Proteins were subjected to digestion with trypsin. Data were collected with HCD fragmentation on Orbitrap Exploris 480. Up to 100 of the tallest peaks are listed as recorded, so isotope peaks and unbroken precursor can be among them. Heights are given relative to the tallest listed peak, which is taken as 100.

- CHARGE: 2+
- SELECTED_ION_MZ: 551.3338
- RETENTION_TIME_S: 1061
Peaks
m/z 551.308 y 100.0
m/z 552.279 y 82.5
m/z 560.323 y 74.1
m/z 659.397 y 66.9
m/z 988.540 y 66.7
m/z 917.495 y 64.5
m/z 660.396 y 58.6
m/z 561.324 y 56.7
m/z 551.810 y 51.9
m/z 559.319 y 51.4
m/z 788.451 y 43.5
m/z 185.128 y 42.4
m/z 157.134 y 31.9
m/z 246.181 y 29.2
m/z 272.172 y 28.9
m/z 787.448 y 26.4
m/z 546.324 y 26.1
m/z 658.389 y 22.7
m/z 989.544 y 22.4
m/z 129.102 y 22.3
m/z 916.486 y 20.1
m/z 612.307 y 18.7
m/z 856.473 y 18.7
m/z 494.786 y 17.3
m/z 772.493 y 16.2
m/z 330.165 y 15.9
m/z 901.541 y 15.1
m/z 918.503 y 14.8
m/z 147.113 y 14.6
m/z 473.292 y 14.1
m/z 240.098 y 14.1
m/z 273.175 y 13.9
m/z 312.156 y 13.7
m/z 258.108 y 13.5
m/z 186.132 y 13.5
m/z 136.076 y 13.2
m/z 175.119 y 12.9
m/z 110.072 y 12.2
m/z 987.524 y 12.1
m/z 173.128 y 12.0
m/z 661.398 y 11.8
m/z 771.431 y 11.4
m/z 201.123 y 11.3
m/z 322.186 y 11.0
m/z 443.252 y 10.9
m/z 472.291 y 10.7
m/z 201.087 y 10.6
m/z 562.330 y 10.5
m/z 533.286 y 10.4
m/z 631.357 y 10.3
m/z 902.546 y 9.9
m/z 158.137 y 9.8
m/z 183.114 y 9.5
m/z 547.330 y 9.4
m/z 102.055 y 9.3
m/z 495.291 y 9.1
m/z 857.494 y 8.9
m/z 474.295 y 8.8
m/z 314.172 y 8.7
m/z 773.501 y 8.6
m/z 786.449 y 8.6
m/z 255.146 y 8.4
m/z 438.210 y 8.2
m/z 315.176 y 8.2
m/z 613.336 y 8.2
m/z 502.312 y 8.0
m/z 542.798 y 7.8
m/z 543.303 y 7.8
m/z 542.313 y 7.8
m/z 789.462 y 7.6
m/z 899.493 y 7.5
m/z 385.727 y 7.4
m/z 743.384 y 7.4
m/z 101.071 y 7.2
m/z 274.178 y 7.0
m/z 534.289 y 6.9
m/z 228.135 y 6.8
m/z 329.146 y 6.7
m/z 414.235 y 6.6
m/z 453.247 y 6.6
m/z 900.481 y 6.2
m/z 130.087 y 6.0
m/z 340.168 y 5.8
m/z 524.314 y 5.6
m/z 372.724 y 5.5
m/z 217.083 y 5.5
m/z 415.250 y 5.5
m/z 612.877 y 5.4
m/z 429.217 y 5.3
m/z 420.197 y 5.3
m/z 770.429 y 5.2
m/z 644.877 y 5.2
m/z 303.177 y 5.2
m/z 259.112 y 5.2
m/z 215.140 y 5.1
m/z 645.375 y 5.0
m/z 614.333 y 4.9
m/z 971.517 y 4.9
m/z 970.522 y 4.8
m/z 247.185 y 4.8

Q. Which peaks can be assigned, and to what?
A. y1 (147.113), y2 (246.181), y5 (546.324), y7 (772.493), y8 (901.541), y9++ (494.786), b2 (201.123), b3 (330.165), b4 (443.252), b8 (856.473), y1-H2O (129.102), y1-NH3 (130.087), b2-H2O (183.114), b3-H2O (312.156), a2 (173.128), LGKD internal (414.235), imm(E) (102.055), y2 isotope (247.185), y9++ isotope (495.291), y5 isotope (547.330), y7 isotope (773.501), y8 isotope (902.546)

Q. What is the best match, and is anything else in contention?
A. LSELLGKDVK
Probability: 0.90
Probable co-eluting peptide: IAEQVSSIPR, 2+, precursor 550.31. Ions: y1 (175.119), b2 (185.128), y2 (272.172), b3 (314.172), y5 (559.319), y6 (658.389), y7 (786.449)